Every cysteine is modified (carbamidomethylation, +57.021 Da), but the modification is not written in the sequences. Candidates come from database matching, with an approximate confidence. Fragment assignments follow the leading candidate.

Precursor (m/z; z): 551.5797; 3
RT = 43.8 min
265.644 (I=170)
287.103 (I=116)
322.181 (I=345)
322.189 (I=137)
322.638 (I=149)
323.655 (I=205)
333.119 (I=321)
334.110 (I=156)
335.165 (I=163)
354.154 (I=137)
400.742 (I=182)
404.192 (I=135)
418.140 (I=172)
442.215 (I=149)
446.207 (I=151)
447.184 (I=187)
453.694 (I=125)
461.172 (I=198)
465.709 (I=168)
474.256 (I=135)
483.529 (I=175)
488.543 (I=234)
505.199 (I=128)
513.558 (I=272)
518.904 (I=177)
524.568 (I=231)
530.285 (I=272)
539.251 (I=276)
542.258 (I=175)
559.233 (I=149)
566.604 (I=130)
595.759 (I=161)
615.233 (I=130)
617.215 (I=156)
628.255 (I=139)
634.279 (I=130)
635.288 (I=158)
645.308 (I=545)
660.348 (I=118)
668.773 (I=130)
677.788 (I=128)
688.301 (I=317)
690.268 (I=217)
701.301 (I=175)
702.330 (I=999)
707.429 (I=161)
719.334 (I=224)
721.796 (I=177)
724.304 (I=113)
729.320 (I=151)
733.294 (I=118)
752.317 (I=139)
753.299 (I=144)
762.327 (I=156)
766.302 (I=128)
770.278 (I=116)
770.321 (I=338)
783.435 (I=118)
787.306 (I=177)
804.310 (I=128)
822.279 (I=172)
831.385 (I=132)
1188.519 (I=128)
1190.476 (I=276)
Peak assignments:
mz,ion
322.189,y2
530.285,y4
265.644,y4(2+)
645.308,y5
702.330,y6
539.251,y9(2+)
446.207,b4
442.215,y3-17
831.385,y7-18
1188.519,y10-18
668.773,y11-17(2+)
Proposed peptides:
- IGQM[+15.9949]ENNFGDAHFR isolated at M+1: 0.70
- IGQM[+15.9949]EN[+0.9840]NFGDAHFR: 0.10
- IGQM[+15.9949]ENN[+0.9840]FGDAHFR: 0.05
Source protein: Porin (SAMN05444388_101124, A0A1M5FVJ1)
Taxon: Flavobacterium johnsoniae

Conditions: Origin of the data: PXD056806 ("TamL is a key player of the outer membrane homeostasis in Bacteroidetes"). The biological source of the sample is Flavobacterium johnsoniae. Experimental condition: medium: CYE medium. Enzyme: trypsin. Data acquired on timsTOF Pro.